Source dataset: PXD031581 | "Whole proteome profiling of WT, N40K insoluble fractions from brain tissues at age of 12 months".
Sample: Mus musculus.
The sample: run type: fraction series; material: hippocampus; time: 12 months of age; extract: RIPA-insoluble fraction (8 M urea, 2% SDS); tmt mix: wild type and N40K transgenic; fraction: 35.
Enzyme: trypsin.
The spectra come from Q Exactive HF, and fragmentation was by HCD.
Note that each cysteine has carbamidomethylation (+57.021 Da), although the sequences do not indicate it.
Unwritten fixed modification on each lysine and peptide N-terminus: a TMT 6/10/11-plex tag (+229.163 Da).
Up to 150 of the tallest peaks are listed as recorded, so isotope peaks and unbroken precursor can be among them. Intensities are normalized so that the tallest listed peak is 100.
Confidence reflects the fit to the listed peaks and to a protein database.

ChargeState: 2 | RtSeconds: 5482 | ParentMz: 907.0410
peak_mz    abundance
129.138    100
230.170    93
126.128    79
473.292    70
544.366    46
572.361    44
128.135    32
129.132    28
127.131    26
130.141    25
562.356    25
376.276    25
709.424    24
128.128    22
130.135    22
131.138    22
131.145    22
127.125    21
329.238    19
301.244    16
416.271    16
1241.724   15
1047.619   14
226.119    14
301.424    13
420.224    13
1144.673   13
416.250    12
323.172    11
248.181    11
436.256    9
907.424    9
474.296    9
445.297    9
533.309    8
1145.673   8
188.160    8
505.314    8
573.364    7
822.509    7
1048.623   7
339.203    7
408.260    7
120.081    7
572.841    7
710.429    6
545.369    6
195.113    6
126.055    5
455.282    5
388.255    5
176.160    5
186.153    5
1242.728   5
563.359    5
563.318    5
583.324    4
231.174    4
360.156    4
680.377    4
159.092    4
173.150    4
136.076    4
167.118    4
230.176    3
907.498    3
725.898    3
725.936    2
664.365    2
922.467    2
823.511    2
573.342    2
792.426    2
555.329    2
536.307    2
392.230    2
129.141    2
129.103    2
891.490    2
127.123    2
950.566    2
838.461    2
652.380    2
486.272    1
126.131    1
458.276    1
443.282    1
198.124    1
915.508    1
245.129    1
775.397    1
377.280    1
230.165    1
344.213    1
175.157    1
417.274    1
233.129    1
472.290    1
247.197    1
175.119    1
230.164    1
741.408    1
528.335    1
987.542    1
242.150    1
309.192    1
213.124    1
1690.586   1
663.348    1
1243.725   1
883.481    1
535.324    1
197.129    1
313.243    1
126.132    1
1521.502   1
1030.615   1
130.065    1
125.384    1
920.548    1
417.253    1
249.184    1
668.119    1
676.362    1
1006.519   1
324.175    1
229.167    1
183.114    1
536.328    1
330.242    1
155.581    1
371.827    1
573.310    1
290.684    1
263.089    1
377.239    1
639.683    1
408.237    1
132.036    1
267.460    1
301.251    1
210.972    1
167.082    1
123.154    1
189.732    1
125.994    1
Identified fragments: immonium F (120.081) | reporter ion (126.128) | reporter ion (126.131) | reporter ion (126.132) | reporter ion (127.123) | reporter ion (127.125) | reporter ion (127.131) | reporter ion (128.128) | reporter ion (128.135) | reporter ion (129.132) | reporter ion (129.138) | reporter ion (129.141) | reporter ion (130.135) | reporter ion (130.141) | reporter ion (131.138) | reporter ion (131.145) | immonium W (159.092) | int PP-CO (167.118) | int PP (195.113) | int VP (197.129) | int PQ-CO (198.124) | int PQ (226.119) | tag ion (230.170) | tag ion M+1 (231.174) | int QI (242.150) | a1 (301.244) | int PPQ (323.172) | int PPQ M+1 (324.175) | b1 (329.238) | b1 M+1 (330.242) | int PQI (339.203) | y1 (376.276) | y1 M+1 (377.280) | b2 (416.271) | b2 M+1 (417.274) | int PPPQ (420.224) | int PPQI (436.256) | a3 (445.297) | b3-H2O (455.282) | b3 (473.292) | b3 M+1 (474.296) | int PQIF (486.272) | int PPPQI (533.309) | a4 (544.366) | a4 M+1 (545.369) | y2 (562.356) | y2 M+1 (563.359) | b4 (572.361) | y7 2+ (572.841) | y7 2+ M+1 (573.342) | int PPQIF (583.324) | int PPPQIF (680.377) | y3 (709.424) | y3 M+1 (710.429) | y4 (822.509) | y4 M+1 (823.511) | y5 (950.566) | y6 (1047.619) | y6 M+1 (1048.623) | y7 (1144.673) | y7 M+1 (1145.673) | y8 (1241.724) | y8 M+1 (1242.728) | y8 M+2 (1243.725)
ID: VSGVPPPQIFWK
ID confidence: confident
Mods: only the fixed ones; Chemical formula: C83[13C]8H139N17[15N]2O19; Monoisotopic mass: 1812.0704 Da; Error: -1.6 ppm; Intensity explained: 84%; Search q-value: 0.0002; Taxon: Mus musculus; Observed mass: 1812.067 Da; Order not fixed by the main ion series: none
Probably mixed in: WFPFDVQQCK [z=2] - y2 (536.307) | b2 (563.318) | y3 (664.365) | y4 (792.426) | y5 (891.490) | b5 (922.467) | y6 (1006.519)